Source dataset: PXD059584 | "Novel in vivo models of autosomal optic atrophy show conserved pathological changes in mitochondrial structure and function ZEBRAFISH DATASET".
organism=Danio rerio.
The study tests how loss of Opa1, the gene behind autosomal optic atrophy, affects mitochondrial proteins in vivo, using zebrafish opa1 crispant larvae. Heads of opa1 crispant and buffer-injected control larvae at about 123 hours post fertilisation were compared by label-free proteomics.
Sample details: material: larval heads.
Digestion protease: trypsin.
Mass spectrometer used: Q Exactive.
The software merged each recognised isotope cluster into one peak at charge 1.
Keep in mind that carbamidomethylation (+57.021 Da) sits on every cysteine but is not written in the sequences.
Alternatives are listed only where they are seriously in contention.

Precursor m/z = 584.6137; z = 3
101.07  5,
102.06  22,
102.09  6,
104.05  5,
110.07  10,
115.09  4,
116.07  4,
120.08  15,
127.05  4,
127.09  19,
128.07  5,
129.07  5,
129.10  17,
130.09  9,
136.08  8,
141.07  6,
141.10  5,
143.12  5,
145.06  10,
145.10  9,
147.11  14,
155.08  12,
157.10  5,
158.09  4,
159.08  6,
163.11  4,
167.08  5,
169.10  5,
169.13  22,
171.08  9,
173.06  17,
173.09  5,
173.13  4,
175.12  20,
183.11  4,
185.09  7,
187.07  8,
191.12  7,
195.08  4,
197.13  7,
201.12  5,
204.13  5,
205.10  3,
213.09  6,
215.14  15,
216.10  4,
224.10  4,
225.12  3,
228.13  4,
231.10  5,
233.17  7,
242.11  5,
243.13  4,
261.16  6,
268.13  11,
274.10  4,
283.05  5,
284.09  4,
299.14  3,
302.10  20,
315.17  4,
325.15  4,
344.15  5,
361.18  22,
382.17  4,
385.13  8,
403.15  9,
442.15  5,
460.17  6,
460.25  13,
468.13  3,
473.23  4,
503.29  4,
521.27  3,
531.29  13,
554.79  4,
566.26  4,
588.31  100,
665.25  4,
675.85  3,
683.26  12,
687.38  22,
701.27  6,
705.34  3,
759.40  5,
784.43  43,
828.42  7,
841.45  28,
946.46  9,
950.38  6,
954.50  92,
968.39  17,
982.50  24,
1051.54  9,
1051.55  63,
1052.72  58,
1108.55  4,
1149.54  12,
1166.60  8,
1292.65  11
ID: DGETGPSGPP[Oxidation]GPVGAVGER
Chance of being right: 0.90
Not ruled out: n/a
Calculated mass: 1750.8122 Da
Observed mass: 1750.819 Da
Stretches of unproven order: D1-G2, P6-S7, G17-E18
Explained peaks:
588.31,y6
954.50,y10
1051.55,y11
784.43,y8
841.45,y9
169.13,PV-CO internal
102.06,imm(E)
361.18,y3
687.38,y7
175.12,y1
302.10,b3
127.09,GP-CO internal
173.06,b2
968.39,b11
129.10,VG-CO internal
531.29,y5
460.25,y4
155.08,GP internal
683.26,b8-H2O
1292.65,y14
268.13,GPP[Oxidation] internal
145.06,a2
403.15,b4
171.08,P[Oxidation]G internal
385.13,b4-H2O
187.07,GE internal
185.09,PS internal
197.13,PV internal
141.07,TG-H2O internal
159.08,TG internal
701.27,b8
213.09,ET-H2O internal
460.17,b5
950.38,b11-H2O
129.07,GA internal
157.10,VG internal
242.11,GPS internal
231.10,ET internal
442.15,b5-H2O
344.15,y3-NH3
101.07,GA-CO internal
167.08,PS-H2O internal
554.79,y12++
284.09,b3-H2O
158.09,y1-NH3
325.15,GPP[Oxidation]G internal
228.13,VGA internal
224.10,GPS-H2O internal
274.10,a3
299.14,GPSG internal
521.27,PP[Oxidation]GPVG internal